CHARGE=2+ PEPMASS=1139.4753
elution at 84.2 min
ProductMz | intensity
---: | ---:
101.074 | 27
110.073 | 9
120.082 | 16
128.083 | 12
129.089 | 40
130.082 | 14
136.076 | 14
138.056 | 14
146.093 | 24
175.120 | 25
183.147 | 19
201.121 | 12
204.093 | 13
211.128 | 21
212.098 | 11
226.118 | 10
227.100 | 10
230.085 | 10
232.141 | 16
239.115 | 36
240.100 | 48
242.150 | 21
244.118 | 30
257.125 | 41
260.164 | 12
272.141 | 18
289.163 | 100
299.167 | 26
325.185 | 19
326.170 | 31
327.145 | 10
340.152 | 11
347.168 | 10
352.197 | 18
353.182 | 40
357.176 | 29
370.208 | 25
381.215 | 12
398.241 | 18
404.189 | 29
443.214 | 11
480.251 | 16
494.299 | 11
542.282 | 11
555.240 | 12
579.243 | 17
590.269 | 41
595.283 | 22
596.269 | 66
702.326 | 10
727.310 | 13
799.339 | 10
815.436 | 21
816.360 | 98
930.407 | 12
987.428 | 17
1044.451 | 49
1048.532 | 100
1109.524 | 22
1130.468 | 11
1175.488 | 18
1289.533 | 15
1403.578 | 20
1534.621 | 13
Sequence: QQLQDMMNNMGGNPEWDNR
Match confidence: confident
Mods: none
Molecular formula: C91H140N30O33S3
Calculated monoisotopic mass: 2276.9361 Da
Precursor error: -0.0 ppm
Bond coverage: 14 of 18
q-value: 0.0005
Precursor neutral mass: 2276.936 Da
Peak assignments: y1 at 175.120, y2 at 289.163, y3 at 404.189, y4 at 590.269, y6 at 816.360, y7 at 930.407, y8 at 987.428, y9 at 1044.451, y10 at 1175.488, y11 at 1289.533, y12 at 1403.578, y13 at 1534.621, b2 at 257.125, b3 at 370.208, y6-NH3 at 799.339, y10-H2O++ at 579.243, b2-H2O at 239.115, b2-NH3 at 240.100, b3-H2O at 352.197, b3-NH3 at 353.182, b5-H2O at 595.283, b5-NH3 at 596.269, b6-NH3 at 727.310, parent-H2O++ at 1130.468, int QL at 242.150, int LQD at 357.176

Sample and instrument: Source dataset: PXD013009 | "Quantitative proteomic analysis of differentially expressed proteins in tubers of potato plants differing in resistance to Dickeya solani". The biological source of the sample is Solanum tuberosum. Conditions of this sample: material: tuber tissue. Enzyme: trypsin. Measured on Q Exactive.